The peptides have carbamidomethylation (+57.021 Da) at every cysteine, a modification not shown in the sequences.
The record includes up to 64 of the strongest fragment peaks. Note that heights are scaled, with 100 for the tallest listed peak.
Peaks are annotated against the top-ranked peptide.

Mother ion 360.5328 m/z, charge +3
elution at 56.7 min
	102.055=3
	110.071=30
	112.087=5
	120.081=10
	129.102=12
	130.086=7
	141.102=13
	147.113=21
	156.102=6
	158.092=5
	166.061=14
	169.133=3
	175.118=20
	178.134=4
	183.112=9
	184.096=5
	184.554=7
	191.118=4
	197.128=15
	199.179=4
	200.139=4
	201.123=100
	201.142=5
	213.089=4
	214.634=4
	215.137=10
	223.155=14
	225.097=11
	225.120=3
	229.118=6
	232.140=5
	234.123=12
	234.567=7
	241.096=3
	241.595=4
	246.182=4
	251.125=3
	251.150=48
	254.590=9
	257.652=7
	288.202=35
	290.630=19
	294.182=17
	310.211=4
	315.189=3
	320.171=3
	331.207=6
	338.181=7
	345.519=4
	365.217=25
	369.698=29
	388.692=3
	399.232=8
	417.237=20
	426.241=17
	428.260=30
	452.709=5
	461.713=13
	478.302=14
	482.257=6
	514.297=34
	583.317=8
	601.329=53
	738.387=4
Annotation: y1 (175.118), y2 (288.202), y4 (514.297), y4++ (257.652), y5 (601.329), y6 (738.387), y6++ (369.698), y7++ (426.241), b2 (229.118), y1-NH3 (158.092), y3-H2O (399.232), y5-H2O (583.317), a2 (201.123), internal-LH-CO (223.155), internal-HS (225.097), internal-LH (251.150), internal-LHS-H2O (320.171), internal-LHS (338.181), E immonium (102.055), H immonium (110.071), R-NH3 immonium (112.087)
Best match: DLLHSPELR
Posterior probability: 99%
Precursor mass error: -0.5 ppm | Intensity explained: 54% | Backbone bonds with an ion: 6 of 8 | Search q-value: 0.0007 | From protein: Glycosyltransferase subfamily 4-like N-terminal domain-containing protein (AXG93_3384s1100, A0A176WHK7) | Position in protein: 492-500 | Measured neutral mass: 1078.577 Da

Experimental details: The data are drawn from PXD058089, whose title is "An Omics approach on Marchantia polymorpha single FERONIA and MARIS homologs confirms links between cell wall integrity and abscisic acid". The biological material was derived from Marchantia polymorpha. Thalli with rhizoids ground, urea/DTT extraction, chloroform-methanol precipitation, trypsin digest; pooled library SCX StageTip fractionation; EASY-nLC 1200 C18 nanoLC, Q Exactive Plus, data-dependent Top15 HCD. The sample: run type: fraction series; material: thallus with rhizoids; pooled conditions: Tak-1, Tak-2, Mpfer-1, Mpmri-1; extract: strong cation exchange fractionation; fraction: SCX fraction 7. Proteins were subjected to digestion with trypsin. Setup: Q Exactive Plus, HCD.